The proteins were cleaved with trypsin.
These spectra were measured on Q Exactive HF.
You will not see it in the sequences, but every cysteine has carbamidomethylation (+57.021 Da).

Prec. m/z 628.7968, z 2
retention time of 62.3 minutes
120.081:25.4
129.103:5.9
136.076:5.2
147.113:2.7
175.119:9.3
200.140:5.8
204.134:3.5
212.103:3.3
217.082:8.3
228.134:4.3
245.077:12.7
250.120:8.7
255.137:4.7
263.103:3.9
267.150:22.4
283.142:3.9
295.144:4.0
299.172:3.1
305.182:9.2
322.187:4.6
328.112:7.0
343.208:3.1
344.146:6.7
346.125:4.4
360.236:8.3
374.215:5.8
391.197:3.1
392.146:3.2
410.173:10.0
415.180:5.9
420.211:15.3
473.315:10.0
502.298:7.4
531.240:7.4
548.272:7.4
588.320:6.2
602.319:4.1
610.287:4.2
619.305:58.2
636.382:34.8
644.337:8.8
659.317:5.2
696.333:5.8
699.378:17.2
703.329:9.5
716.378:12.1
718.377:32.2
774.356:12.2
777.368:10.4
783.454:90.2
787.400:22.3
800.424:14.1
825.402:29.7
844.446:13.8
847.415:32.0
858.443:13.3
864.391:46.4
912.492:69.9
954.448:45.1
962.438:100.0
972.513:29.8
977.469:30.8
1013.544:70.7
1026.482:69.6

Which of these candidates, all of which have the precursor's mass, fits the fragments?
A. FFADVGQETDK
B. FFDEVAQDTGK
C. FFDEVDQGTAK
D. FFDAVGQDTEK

Option B.

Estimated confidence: high
Explained peaks: immonium F 120.08, y1-H2O 129.10, y1 147.11, y2 204.13, a2 267.15, b2 295.14, internal VAQ 299.17, y3 305.18, internal DEV 344.15, internal FDE 392.15, b3 410.17, internal DEVA 415.18, y4 420.21, y5-NH3 531.24, y5 548.27, y6 619.31, y7 718.38, y8 847.42, y9 962.44